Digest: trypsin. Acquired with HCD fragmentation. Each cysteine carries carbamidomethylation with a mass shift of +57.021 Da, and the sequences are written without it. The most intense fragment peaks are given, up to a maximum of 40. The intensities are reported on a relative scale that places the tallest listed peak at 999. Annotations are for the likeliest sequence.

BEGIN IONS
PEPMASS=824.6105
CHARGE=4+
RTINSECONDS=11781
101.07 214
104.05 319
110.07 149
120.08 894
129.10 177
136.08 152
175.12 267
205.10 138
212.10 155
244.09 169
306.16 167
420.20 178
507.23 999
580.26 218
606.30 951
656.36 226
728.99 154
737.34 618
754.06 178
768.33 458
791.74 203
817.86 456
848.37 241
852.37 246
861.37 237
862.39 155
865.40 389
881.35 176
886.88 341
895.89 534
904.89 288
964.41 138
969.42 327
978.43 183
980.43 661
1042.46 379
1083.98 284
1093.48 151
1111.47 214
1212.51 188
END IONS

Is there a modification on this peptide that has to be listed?
No, none.

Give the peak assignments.
175.12	y1 +R
306.16	y2 +M
420.20	y3 +N
507.23	y4 +S
606.30	y5 +V
737.34	y6 +M
865.40	y7 +Q
980.43	y8 +D
1111.47	y9 +M
1212.51	y10 +T
580.26	b5
881.35	b8 +GED
768.33	b14 2+
817.86	b15 2+ +V
861.37	b16 2+ +S
904.89	b17 2+ +S
978.43	b18 2+ +F
1042.46	b19 2+ +Q
728.99	b20 3+ +T
848.37	y7-NH3
852.37	b16-H2O 2+
895.89	b17-H2O 2+
969.42	b18-H2O 2+
1083.98	b20-H2O 2+
244.09	internal-DQ
101.07	immonium Q
104.05	immonium M
110.07	immonium H
120.08	immonium F

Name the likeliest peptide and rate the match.
  RGHNDGEDSLTHTDVSSFQTMDQMVSNMR	99%

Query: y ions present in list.
y1, y2, y3, y4, y5, y6, y7, y8, y9 and y10.

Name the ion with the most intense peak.
At m/z 507.23 the ion is y4, which denotes the last 4 residues (SNMR), charge 1+.

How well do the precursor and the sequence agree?
Error in ppm: +1.2 (calculated m/z 824.6095).

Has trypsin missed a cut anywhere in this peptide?
It contains 1, located after R1.